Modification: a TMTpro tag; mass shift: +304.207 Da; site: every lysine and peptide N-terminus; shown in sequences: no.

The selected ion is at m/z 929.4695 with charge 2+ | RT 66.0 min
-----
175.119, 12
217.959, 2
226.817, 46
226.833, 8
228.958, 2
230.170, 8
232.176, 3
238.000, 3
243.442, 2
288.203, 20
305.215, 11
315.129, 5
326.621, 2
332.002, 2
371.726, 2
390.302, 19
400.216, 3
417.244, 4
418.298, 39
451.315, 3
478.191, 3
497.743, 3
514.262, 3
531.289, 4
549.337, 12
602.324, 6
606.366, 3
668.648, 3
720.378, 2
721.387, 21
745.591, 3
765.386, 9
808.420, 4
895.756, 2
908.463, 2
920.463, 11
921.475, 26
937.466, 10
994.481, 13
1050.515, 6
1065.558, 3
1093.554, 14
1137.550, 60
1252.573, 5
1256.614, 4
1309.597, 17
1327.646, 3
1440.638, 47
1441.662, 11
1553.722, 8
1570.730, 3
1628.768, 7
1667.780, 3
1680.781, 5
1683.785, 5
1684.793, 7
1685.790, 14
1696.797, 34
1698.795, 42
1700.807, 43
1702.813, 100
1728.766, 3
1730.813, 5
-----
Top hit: IMGDSEGVYANELR 99%
Modified residues: only the fixed ones
Formula: C73[13C]7H129N19[15N]2O27S
Monoisotopic mass: 1856.9263 Da
Share of listed intensity explained: 52%
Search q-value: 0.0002
Order not fixed by the main ion series: none
Identified fragments:
y10: 1137.55
y13: 1440.64
b1: 418.30
y8: 921.48
b4: 721.39
y2: 288.20
a1: 390.30
y12: 1309.60
b8: 1093.55
b7: 994.48
b2: 549.34
y1: 175.12
precursor-H2O++: 920.46
cleaved tag: 305.22
b6: 937.47
y6: 765.39
b12-NH3: 1553.72
y5: 602.32
y9: 1050.52
y11: 1252.57
int. ANE: 315.13
y4: 531.29
y3: 417.24
b9: 1256.61
b5: 808.42
y4-NH3: 514.26
a8: 1065.56
int. YANE: 478.19
b10: 1327.65
y3-NH3: 400.22
b3: 606.37
b12: 1570.73

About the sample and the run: The peptides result from digestion with trypsin. The mass spectrometer used for acquisition was Orbitrap Fusion Lumos.